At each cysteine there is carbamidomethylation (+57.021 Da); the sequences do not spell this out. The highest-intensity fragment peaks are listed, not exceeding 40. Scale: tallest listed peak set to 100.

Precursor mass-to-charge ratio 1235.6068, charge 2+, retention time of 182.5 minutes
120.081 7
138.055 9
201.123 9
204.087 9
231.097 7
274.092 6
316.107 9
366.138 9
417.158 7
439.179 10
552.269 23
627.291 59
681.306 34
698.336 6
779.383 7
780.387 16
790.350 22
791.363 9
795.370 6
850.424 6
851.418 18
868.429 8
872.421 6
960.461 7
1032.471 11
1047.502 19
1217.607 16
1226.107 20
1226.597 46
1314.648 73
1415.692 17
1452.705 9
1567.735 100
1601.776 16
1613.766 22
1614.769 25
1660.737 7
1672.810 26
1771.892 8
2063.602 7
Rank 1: QPTELEVAWTPGLSGIYPLTHC at M+1 (0.90)
Chemical formula: C112H169N27O34S; Calculated mass: 2468.2046 Da; Share of listed intensity explained: 67%; Protein: Tyrosine-protein kinase receptor UFO (AXL, P30530); Species: Homo sapiens; Observed mass: 2469.199 Da (M+1 peak); Stretches of unproven order: Q1-E6, G12-L13, G15-I16, P18-L19, H21-C22
Explained peaks:
316.107,y(2)
417.158,y(3)
627.291,y(5)
790.350,y(6)
960.461,y(8)
1047.502,y(9)
1217.607,y(11)
1314.648,y(12)
1415.692,y(13)
1601.776,y(14)
1672.810,y(15)
1771.892,y(16)
698.336,b(6)
868.429,b(8)
439.179,b(4)-NH3
552.269,b(5)-NH3
681.306,b(6)-NH3
779.383,b(7)-H2O
780.387,b(7)-NH3
850.424,b(8)-H2O
851.418,b(8)-NH3
1226.107,precursor-H2O^2+
1226.597,precursor-NH3^2+
201.123,internal LS
231.097,internal TE

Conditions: Sample origin: Homo sapiens. Conditions of this sample: material: conditioned medium (secretome); treatment: hypoxia (1% oxygen); time: 24 h; medium: serum-free DMEM; method: SILAC (heavy R10/K8 and light R0/K0, mixed 1:1); silac mix: bone tropic light, parental heavy. MS2 fragmentation method: HCD.